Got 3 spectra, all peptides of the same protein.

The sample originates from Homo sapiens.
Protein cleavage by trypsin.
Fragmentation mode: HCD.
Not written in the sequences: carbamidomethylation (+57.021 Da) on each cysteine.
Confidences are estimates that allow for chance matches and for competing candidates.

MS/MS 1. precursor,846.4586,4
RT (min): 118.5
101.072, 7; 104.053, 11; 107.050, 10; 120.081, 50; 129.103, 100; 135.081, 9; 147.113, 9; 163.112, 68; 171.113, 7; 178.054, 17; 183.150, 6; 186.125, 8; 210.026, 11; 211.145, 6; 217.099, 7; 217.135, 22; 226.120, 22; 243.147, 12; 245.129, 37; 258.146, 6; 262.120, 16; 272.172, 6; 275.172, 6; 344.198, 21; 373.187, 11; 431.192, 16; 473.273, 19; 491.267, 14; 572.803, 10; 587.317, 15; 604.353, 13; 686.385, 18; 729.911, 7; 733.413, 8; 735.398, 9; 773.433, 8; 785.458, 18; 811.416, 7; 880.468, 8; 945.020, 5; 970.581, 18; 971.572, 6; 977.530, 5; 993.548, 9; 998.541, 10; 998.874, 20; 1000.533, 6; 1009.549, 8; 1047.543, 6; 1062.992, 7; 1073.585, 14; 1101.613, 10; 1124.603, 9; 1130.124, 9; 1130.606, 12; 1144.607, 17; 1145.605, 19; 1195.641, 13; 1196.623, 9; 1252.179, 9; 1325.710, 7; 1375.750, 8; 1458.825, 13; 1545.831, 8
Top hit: FNKPFVFLMIEQNTKSPLFMGKVVNPTQK
Chance of being right: 0.99
Not ruled out: n/a
Matched peaks:
101.072, 7 imm(Q); 104.053, 11 imm(M); 107.050, 10 unknown; 120.081, 50 imm(F); 129.103, 100 y1-H2O; 135.081, 9 unknown; 147.113, 9 y1; 163.112, 68 unknown; 171.113, 7 unknown; 178.054, 17 unknown; 183.150, 6 unknown; 186.125, 8 unknown; 210.026, 11 unknown; 211.145, 6 unknown; 217.099, 7 unknown; 217.135, 22 unknown; 226.120, 22 unknown; 243.147, 12 unknown; 245.129, 37 unknown; 258.146, 6 y2-NH3; 262.120, 16 b2; 272.172, 6 unknown; 275.172, 6 y2; 344.198, 21 internal PFV; 373.187, 11 b3-NH3; 431.192, 16 unknown; 473.273, 19 y4; 491.267, 14 internal PFVF; 572.803, 10 unknown; 587.317, 15 y5; 604.353, 13 internal PFVFL; 686.385, 18 y6; 729.911, 7 y13(2+); 733.413, 8 b6; 735.398, 9 unknown; 773.433, 8 y14(2+); 785.458, 18 y7; 811.416, 7 unknown; 880.468, 8 b7; 945.020, 5 y17(2+); 970.581, 18 y9; 971.572, 6 unknown; 977.530, 5 unknown; 993.548, 9 b8; 998.541, 10 y26(3+); 998.874, 20 y26(3+)+i; 1000.533, 6 y18-NH3(2+); 1009.549, 8 unknown; 1047.543, 6 unknown; 1062.992, 7 unknown; 1073.585, 14 y19(2+); 1101.613, 10 y10; 1124.603, 9 b9; 1130.124, 9 y20(2+); 1130.606, 12 unknown; 1144.607, 17 unknown; 1145.605, 19 unknown; 1195.641, 13 y21(2+); 1196.623, 9 unknown; 1252.179, 9 y22(2+); 1325.710, 7 y23(2+); 1375.750, 8 unknown; 1458.825, 13 y13; 1545.831, 8 y14

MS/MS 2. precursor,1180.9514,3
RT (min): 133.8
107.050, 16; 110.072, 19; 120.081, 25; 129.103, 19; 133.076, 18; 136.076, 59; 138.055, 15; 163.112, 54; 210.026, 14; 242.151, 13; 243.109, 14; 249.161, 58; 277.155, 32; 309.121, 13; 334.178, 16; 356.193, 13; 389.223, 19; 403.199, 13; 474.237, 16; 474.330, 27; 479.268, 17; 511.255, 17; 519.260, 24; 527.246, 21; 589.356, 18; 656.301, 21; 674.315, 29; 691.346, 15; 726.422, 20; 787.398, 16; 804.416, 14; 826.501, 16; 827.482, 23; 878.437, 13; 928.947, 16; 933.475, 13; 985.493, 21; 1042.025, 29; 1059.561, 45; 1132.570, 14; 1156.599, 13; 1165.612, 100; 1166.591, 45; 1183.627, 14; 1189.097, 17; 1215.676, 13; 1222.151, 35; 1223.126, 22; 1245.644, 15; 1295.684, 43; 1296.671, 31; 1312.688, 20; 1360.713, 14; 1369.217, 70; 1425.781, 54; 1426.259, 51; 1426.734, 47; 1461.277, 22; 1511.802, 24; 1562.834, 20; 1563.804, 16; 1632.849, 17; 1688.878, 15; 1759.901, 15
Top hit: YLGNATAIFFLPDEGKLQHLENELTHDIITK
Chance of being right: 0.99
Not ruled out: n/a
Matched peaks:
107.050, 16 unknown; 110.072, 19 imm(H); 120.081, 25 imm(F); 129.103, 19 y1-H2O; 133.076, 18 unknown; 136.076, 59 imm(Y); 138.055, 15 unknown; 163.112, 54 unknown; 210.026, 14 unknown; 242.151, 13 internal LQ; 243.109, 14 internal GNA; 249.161, 58 a2; 277.155, 32 b2; 309.121, 13 unknown; 334.178, 16 b3; 356.193, 13 internal LGNA; 389.223, 19 unknown; 403.199, 13 unknown; 474.237, 16 unknown; 474.330, 27 y4; 479.268, 17 internal AIFF; 511.255, 17 unknown; 519.260, 24 b5; 527.246, 21 internal PDEGK; 589.356, 18 y5; 656.301, 21 unknown; 674.315, 29 b7-NH3; 691.346, 15 b7; 726.422, 20 y6; 787.398, 16 b8-NH3; 804.416, 14 b8; 826.501, 16 unknown; 827.482, 23 unknown; 878.437, 13 unknown; 928.947, 16 unknown; 933.475, 13 b9-H2O; 985.493, 21 unknown; 1042.025, 29 unknown; 1059.561, 45 y18(2+); 1132.570, 14 unknown; 1156.599, 13 y20-H2O(2+); 1165.612, 100 y20(2+); 1166.591, 45 y10-NH3; 1183.627, 14 y10; 1189.097, 17 unknown; 1215.676, 13 unknown; 1222.151, 35 y21(2+); 1223.126, 22 unknown; 1245.644, 15 unknown; 1295.684, 43 y22(2+); 1296.671, 31 unknown; 1312.688, 20 y11; 1360.713, 14 y23-NH3(2+); 1369.217, 70 y23(2+); 1425.781, 54 y12; 1426.259, 51 unknown; 1426.734, 47 unknown; 1461.277, 22 y25(2+); 1511.802, 24 y26(2+); 1562.834, 20 y13; 1563.804, 16 unknown; 1632.849, 17 y29(2+); 1688.878, 15 b30-H2O(2+); 1759.901, 15 unknown

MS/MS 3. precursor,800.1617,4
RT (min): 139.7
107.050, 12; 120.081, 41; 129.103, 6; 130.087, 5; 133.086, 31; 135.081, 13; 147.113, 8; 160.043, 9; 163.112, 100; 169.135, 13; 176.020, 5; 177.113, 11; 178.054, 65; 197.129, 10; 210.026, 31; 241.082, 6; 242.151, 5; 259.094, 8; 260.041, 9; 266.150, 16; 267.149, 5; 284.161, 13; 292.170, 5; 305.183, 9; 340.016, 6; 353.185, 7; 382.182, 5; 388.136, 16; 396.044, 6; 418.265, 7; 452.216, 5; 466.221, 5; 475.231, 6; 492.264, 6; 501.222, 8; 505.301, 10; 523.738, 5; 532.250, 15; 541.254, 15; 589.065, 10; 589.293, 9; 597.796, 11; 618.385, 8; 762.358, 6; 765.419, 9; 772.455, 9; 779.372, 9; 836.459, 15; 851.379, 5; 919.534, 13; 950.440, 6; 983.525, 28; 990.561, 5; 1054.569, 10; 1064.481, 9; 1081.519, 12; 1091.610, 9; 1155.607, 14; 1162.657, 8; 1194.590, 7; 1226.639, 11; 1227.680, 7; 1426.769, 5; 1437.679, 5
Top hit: QLAHQSNSTNIFFSPVSIATAFAM[Oxidation]LSLGTK
Chance of being right: 0.99
Not ruled out: n/a
Matched peaks:
107.050, 12 unknown; 120.081, 41 imm(F); 129.103, 6 y1-H2O; 130.087, 5 y1-NH3; 133.086, 31 unknown; 135.081, 13 unknown; 147.113, 8 y1; 160.043, 9 unknown; 163.112, 100 unknown; 169.135, 13 unknown; 176.020, 5 unknown; 177.113, 11 unknown; 178.054, 65 unknown; 197.129, 10 unknown; 210.026, 31 unknown; 241.082, 6 unknown; 242.151, 5 b2; 259.094, 8 unknown; 260.041, 9 unknown; 266.150, 16 internal SPV-H2O; 267.149, 5 unknown; 284.161, 13 internal SPV; 292.170, 5 unknown; 305.183, 9 y3; 340.016, 6 unknown; 353.185, 7 unknown; 382.182, 5 unknown; 388.136, 16 unknown; 396.044, 6 unknown; 418.265, 7 y4; 452.216, 5 unknown; 466.221, 5 unknown; 475.231, 6 b9-H2O(2+); 492.264, 6 y9(2+); 501.222, 8 unknown; 505.301, 10 y5; 523.738, 5 unknown; 532.250, 15 b10-H2O(2+); 541.254, 15 b10(2+); 589.065, 10 unknown; 589.293, 9 b11-NH3(2+); 597.796, 11 b11(2+); 618.385, 8 y6; 762.358, 6 b7-NH3; 765.419, 9 y7; 772.455, 9 y8-CH4SO; 779.372, 9 b7; 836.459, 15 y8; 851.379, 5 unknown; 919.534, 13 unknown; 950.440, 6 b9-NH3; 983.525, 28 y9; 990.561, 5 y10-CH4SO; 1054.569, 10 y10; 1064.481, 9 b10-NH3; 1081.519, 12 b10; 1091.610, 9 y11-CH4SO; 1155.607, 14 y11; 1162.657, 8 y12-CH4SO; 1194.590, 7 b11; 1226.639, 11 y12; 1227.680, 7 unknown; 1426.769, 5 y14; 1437.679, 5 unknown

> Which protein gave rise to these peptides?
Alpha-1-antitrypsin (SERPINA1, P01009).

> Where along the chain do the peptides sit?
QLAHQSNSTNIFFSPVSIATAFAMLSLGTK (64-93), YLGNATAIFFLPDEGKLQHLENELTHDIITK (268-298), FNKPFVFLMIEQNTKSPLFMGKVVNPTQK (390-418).

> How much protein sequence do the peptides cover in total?
90 of 418 residues; coverage 22%.